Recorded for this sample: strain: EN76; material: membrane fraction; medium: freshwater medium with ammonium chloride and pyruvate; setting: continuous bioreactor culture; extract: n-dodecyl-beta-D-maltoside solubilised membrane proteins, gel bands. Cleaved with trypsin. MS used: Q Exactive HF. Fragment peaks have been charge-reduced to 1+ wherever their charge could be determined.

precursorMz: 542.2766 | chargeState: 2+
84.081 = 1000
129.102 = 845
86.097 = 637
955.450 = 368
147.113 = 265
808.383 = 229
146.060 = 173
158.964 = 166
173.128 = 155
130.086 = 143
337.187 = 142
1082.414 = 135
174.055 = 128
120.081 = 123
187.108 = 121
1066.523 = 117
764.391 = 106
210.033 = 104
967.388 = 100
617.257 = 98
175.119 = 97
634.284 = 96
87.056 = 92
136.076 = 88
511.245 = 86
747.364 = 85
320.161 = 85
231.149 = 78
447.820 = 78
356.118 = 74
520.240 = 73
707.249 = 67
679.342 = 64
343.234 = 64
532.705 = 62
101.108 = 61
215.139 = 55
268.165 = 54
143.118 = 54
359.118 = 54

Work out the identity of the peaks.
147.113 [y1] | 337.187 [y2] | 679.342 [y5] | 808.383 [y6] | 955.450 [y7] | 520.240 [b4] | 634.284 [b5] | 747.364 [b6] | 129.102 [y1-H2O] | 130.086 [y1-NH3] | 320.161 [y2-NH3] | 617.257 [b5-NH3] | 101.108 [a1] | 359.118 [int. EDN] | 84.081 [immonium K-NH3] | 86.097 [immonium L/I] | 87.056 [immonium N] | 120.081 [immonium F]

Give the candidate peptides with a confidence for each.
KFEDNLW[+3.9949]K (confidence 0.90)

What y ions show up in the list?
y1, y2, y5, y6 and y7.

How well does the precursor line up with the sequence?
By calculation the m/z is 542.2771, which means an error of -0.9 ppm.

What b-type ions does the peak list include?
b4, b5 and b6.